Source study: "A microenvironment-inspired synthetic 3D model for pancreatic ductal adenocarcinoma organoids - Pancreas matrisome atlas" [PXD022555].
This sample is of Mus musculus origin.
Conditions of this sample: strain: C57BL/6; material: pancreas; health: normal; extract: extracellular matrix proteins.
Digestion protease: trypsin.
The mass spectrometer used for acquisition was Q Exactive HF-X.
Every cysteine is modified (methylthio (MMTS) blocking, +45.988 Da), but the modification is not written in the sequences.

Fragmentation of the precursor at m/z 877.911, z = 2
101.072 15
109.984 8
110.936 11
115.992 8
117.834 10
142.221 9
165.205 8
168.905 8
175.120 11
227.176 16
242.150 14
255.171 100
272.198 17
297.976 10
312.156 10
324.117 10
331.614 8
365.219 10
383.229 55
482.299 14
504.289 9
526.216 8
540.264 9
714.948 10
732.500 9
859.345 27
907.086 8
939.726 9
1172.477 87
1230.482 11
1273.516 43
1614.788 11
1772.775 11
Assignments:
ion	m/z
y1 +R	175.120
y2 +C	324.117
y7	859.345
y10 +PTD	1172.477
y11 +T	1273.516
b2 +[+27.9949]-LL	255.171
b3 +Q	383.229
b4 +V	482.299
b3-H2O	365.219
a2	227.176
int. LQ	242.150
Q immonium	101.072
Call: [+27.9949]-LLQVTPTDSGEYVCR
ID confidence: 0.80
Close rivals: something unlisted (0.20)